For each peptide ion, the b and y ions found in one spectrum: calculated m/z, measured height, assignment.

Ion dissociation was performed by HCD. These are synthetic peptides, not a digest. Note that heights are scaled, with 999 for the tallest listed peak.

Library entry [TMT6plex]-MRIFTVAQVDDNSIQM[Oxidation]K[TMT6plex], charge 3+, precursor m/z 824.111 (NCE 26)
588.842; 999 = b8++
753.403; 749 = b11++
695.889; 619 = b10++
651.370; 529 = y3
376.276; 460 = y1
810.424; 420 = b12++
853.940; 400 = b13++
523.311; 310 = y2
524.812; 280 = b7++
638.376; 280 = b9++
1176.676; 270 = b8
1048.617; 240 = b7
1195.583; 170 = y8
764.454; 160 = y4
851.486; 150 = y5
977.580; 150 = b6
489.294; 140 = b6++
910.482; 130 = b14++
965.529; 120 = y6
974.512; 120 = b15++
1390.771; 110 = b10
1505.798; 110 = b11
1080.556; 100 = y7
439.760; 90 = b5++
878.512; 70 = b5
1275.745; 70 = b9
326.189; 60 = y3++
1294.651; 60 = y9
517.312; 50 = b2
382.731; 40 = y4++
777.464; 40 = b4
1706.873; 40 = b13
259.160; 30 = b2++
630.396; 30 = b3
1048.029; 30 = b16++
1493.747; 30 = y11
1619.841; 30 = b12
361.211; 20 = b1
389.236; 20 = b4++
426.247; 20 = y5++
1819.957; 20 = b14

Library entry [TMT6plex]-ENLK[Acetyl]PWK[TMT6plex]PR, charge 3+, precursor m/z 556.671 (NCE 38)
756.445; 999 = b4
912.562; 350 = y5
456.784; 190 = y5++
586.340; 170 = b3
698.921; 170 = b7++
272.172; 160 = y2
473.256; 140 = b2
655.401; 140 = y8++
359.213; 90 = b1
175.119; 80 = y1
541.837; 60 = y6++
598.379; 50 = y7++
815.509; 40 = y4
629.430; 30 = y3
1082.667; 30 = y6
315.218; 20 = y3++
378.726; 20 = b4++
1039.577; 10 = b6

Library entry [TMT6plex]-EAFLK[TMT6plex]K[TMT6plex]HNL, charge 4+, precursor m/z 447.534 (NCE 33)
468.978; 999 = b6+++
514.664; 669 = b7+++
577.318; 190 = b3
430.250; 160 = b2
524.334; 130 = b5++
552.678; 70 = b8+++
549.363; 60 = y5++
132.102; 50 = y1
246.145; 50 = y2
359.213; 50 = b1
383.204; 40 = y3
605.905; 40 = y6++
679.440; 30 = y7++
740.462; 30 = y4
370.734; 20 = y4++
714.958; 20 = y8++

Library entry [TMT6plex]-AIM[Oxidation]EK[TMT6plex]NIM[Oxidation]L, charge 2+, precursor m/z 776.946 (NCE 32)
637.881; 999 = b7++
301.207; 792 = b1
581.339; 586 = b6++
414.291; 459 = b2
711.398; 436 = b8++
524.317; 184 = b5++
690.369; 126 = b4
279.137; 115 = y2
863.522; 115 = y5
1139.600; 92 = y7
561.327; 80 = b3
992.565; 80 = y6

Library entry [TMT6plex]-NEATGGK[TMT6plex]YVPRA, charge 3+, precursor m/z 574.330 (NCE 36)
689.890; 999 = b9++
640.356; 899 = b8++
558.824; 749 = b7++
624.867; 480 = y10++
473.256; 380 = b2
589.348; 290 = y9++
689.388; 280 = y11++
344.213; 270 = b1
544.293; 270 = b3
343.209; 260 = y3
538.824; 160 = y8++
738.417; 130 = b10++
645.341; 120 = b4
605.341; 80 = y5
442.277; 70 = y4
481.803; 30 = y6++
510.314; 30 = y7++
1076.641; 30 = y8
1177.689; 30 = y9

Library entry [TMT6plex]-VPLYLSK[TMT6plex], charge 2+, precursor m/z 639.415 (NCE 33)
329.239; 999 = b1
949.592; 240 = y6
463.308; 140 = y2
576.392; 90 = y3
376.276; 80 = y1
739.455; 70 = y4
539.375; 40 = b3
426.291; 20 = b2
475.300; 20 = y6++
702.439; 20 = b4
852.539; 20 = y5
815.523; 10 = b5

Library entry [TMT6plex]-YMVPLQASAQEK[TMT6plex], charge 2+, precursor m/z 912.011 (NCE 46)
393.234; 999 = b1
524.274; 639 = b2
623.342; 200 = b3
376.276; 170 = y1
505.318; 70 = y2
633.377; 40 = y3
791.446; 40 = y5
704.414; 30 = y4
862.483; 30 = y6
833.479; 20 = b5
961.538; 10 = b6

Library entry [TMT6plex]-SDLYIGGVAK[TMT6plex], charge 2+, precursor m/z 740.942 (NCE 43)
432.229; 999 = b2
545.313; 360 = b3
708.377; 290 = b4
376.276; 270 = y1
447.313; 220 = y2
660.424; 200 = y5
317.202; 120 = b1
773.508; 80 = y6
935.504; 80 = b7
603.403; 60 = y4
821.461; 60 = b5
936.572; 50 = y7
878.482; 40 = b6
546.381; 30 = y3
1034.572; 30 = b8
1049.656; 20 = y8
1105.609; 10 = b9

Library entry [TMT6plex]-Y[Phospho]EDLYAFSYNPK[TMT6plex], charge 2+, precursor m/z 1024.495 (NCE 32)
473.328; 999 = y2
984.535; 559 = y6
717.269; 440 = b3
993.417; 240 = b5
587.371; 220 = y3
1064.454; 200 = b6
837.467; 180 = y5
830.353; 170 = b4
1575.661; 170 = b10
1055.572; 140 = y7
376.276; 130 = y1
1211.522; 130 = b7
750.435; 100 = y4
1331.720; 100 = y9
602.242; 90 = b2
1218.636; 90 = y8
1446.747; 30 = y10
1298.554; 20 = b8
1461.618; 20 = b9

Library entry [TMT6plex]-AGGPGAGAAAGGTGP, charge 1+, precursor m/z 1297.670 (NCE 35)
768.420; 999 = b8
839.457; 839 = b9
697.383; 799 = b7
415.250; 639 = b3
640.362; 599 = b6
569.324; 569 = b5
910.494; 410 = b10
301.207; 390 = b1
358.229; 320 = b2
967.516; 230 = b11
1024.537; 200 = b12
1125.585; 130 = b13
512.303; 80 = b4
883.427; 80 = y12
1182.606; 80 = b14
173.092; 60 = y2
116.071; 40 = y1
274.140; 30 = y3
388.183; 20 = y5
459.220; 20 = y6
530.257; 20 = y7
997.470; 20 = y14
940.448; 10 = y13

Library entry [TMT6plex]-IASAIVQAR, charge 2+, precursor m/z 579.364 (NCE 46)
572.361; 999 = b4
175.119; 609 = y1
501.323; 500 = b3
685.445; 460 = b5
343.254; 300 = b1
414.291; 210 = b2
815.473; 210 = y8
246.156; 120 = y2
784.513; 90 = b6
374.215; 80 = y3
744.436; 80 = y7
473.283; 50 = y4
912.572; 10 = b7

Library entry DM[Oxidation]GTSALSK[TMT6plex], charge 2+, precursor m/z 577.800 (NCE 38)
463.308; 999 = y2
576.392; 699 = y3
734.461; 500 = y5
376.276; 390 = y1
263.070; 370 = b2
647.429; 340 = y4
892.530; 290 = y7
320.091; 150 = b3
835.509; 90 = y6
421.139; 70 = b4
579.208; 20 = b6

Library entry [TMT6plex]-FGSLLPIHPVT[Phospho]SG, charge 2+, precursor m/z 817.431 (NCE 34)
747.460; 999 = b5
957.597; 709 = b7
1094.656; 569 = b8
547.832; 519 = b8++
634.376; 370 = b4
540.207; 350 = y5
645.892; 250 = b10++
844.513; 120 = b6
521.292; 90 = b3
596.358; 90 = b9++
377.239; 70 = b1
677.265; 70 = y6
434.260; 30 = b2
629.316; 30 = y12++